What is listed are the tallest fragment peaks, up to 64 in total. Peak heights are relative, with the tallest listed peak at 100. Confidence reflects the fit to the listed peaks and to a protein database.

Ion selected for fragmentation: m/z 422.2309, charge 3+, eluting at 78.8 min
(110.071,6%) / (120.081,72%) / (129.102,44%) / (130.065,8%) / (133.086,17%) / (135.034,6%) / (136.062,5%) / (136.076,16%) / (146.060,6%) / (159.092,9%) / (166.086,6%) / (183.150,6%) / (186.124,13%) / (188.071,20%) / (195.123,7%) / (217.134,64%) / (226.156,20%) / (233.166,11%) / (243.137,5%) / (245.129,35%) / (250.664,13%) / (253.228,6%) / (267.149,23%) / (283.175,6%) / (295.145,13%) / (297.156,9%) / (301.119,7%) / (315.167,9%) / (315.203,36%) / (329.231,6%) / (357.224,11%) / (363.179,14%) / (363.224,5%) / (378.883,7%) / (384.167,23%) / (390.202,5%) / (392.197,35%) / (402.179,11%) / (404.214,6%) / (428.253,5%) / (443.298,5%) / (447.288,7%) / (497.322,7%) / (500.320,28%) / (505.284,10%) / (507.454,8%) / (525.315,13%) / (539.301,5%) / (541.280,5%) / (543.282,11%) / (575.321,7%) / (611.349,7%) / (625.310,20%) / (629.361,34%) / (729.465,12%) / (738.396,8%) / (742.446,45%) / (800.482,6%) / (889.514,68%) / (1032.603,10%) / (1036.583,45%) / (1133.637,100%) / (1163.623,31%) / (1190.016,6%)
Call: MPFFLEGKPKA
Estimated confidence: 99%
Also possible: none found
Elemental formula: C61H93N13O14S | Error: +1.8 ppm | Matched intensity: 63% | Bonds covered: 8 of 10 | Protein match: Tudor domain-containing protein 7 (TDRD7, Q8NHU6) | Protein positions: 111-121 | Protein's organism: Homo sapiens | Precursor neutral mass: 1263.671 Da
Interpreted peaks:
(110.071,6%) unknown / (120.081,72%) imm(F) / (129.102,44%) unknown / (130.065,8%) unknown / (133.086,17%) unknown / (135.034,6%) unknown / (136.062,5%) unknown / (136.076,16%) unknown / (146.060,6%) unknown / (159.092,9%) unknown / (166.086,6%) unknown / (183.150,6%) unknown / (186.124,13%) int GK / (188.071,20%) unknown / (195.123,7%) unknown / (217.134,64%) int PF-CO / (226.156,20%) int KP / (233.166,11%) unknown / (243.137,5%) int LE / (245.129,35%) int PF / (250.664,13%) y5²⁺ / (253.228,6%) unknown / (267.149,23%) int FF-CO / (283.175,6%) int GKP / (295.145,13%) int FF / (297.156,9%) int EGK-H2O / (301.119,7%) unknown / (315.167,9%) int EGK / (315.203,36%) y3 / (329.231,6%) unknown / (357.224,11%) unknown / (363.179,14%) unknown / (363.224,5%) unknown / (378.883,7%) unknown / (384.167,23%) unknown / (390.202,5%) int FLE / (392.197,35%) int PFF / (402.179,11%) unknown / (404.214,6%) unknown / (428.253,5%) int LEGK / (443.298,5%) y4 / (447.288,7%) unknown / (497.322,7%) unknown / (500.320,28%) y5 / (505.284,10%) int PFFL / (507.454,8%) unknown / (525.315,13%) unknown / (539.301,5%) unknown / (541.280,5%) unknown / (543.282,11%) unknown / (575.321,7%) unknown / (611.349,7%) y6-H2O / (625.310,20%) unknown / (629.361,34%) y6 / (729.465,12%) unknown / (738.396,8%) unknown / (742.446,45%) y7 / (800.482,6%) unknown / (889.514,68%) y8 / (1032.603,10%) unknown / (1036.583,45%) y9 / (1133.637,100%) y10 / (1163.623,31%) unknown / (1190.016,6%) unknown

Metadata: Source organism: Homo sapiens. Experimental condition: material: primary tumor tissue (colon); clinical group: colorectal adenocarcinoma; extract: HLA class I peptides (W6/32 immunoprecipitation). Keep in mind that nobody digested this sample with a protease before measuring it. Instrument used: Orbitrap Ascend.